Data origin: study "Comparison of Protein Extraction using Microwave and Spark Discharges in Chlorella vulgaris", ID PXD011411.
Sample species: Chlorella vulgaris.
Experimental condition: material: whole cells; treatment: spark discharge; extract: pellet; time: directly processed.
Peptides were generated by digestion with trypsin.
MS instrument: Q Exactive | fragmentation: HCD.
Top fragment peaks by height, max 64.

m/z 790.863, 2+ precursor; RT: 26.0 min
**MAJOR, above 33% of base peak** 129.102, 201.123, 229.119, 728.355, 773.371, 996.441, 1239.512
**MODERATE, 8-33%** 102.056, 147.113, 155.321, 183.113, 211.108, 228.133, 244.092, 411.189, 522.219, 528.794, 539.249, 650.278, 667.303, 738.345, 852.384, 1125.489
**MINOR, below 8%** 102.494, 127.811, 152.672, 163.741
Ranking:
1. EVLNEGSNAQQM[Dioxidation]TK (prob. 85%)
2. something unlisted (prob. 15%)
Molecular formula: C62H105N19O27S
Explained intensity: 80%
Backbone bonds with an ion: 10 of 13
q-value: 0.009
Protein: Uncharacterized protein (D9Q98_008985, A0A9D4TGZ0)
Order taken from the database: E1-V2, G6-S7, M12-T13
Interpreted peaks:
a1: 102.06
y1-H2O: 129.10
y1: 147.11
a2: 201.12
b2-H2O: 211.11
internal-LN: 228.13
b2: 229.12
internal-NE: 244.09
y3: 411.19
y4-NH3: 522.22
y4: 539.25
y5-NH3: 650.28
y5: 667.30
y6: 738.35
y7: 852.38
y9: 996.44
y10: 1125.49
y11: 1239.51